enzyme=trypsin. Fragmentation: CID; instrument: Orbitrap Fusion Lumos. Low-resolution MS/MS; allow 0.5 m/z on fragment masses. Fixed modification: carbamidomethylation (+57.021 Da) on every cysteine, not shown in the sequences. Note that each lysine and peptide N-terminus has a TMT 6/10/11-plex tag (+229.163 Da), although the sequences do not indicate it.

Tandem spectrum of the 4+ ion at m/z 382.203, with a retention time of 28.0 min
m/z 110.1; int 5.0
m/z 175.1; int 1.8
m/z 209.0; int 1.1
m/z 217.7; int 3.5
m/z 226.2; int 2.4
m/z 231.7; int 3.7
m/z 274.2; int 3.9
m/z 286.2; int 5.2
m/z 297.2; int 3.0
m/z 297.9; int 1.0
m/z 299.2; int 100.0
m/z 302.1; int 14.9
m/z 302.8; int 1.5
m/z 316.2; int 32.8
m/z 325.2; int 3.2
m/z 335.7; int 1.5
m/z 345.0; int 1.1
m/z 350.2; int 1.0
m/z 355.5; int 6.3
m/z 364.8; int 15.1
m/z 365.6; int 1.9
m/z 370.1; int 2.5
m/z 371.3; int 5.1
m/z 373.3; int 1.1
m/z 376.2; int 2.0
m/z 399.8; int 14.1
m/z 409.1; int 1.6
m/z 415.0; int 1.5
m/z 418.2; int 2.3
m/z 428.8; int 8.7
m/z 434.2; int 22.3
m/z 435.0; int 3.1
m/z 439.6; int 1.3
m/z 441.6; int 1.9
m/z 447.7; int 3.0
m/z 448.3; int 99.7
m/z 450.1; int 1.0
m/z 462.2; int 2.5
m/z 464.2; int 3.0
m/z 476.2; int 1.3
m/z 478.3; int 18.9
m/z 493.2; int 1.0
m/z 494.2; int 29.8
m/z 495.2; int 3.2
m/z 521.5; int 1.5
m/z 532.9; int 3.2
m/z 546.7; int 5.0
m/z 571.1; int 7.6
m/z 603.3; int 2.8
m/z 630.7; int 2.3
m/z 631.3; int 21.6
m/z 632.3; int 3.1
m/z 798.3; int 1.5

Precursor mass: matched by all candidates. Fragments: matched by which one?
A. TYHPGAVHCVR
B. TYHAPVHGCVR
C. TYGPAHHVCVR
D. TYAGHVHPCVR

Best fit: A
Matched ions (b and y): 21 for A, 15 for B, 13 for C and 10 for D.

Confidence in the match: 99%
Fragment assignments: 110.1: immonium H, 217.7: y3++, 274.2: y2, 286.2: y4++, 299.2: y8+++, 316.2: b3++, 364.8: b4++ or b8+++, 371.3: y6++, 399.8: y7++, 428.8: b6++, 434.2: y3, 435.0: y3 iso1, 448.3: y8++, 478.3: b7++, 494.2: b2, 495.2: b2 iso1, 546.7: b8++, 571.1: y4, 603.3: a3, 631.3: b3, 632.3: b3 iso1, 798.3: y7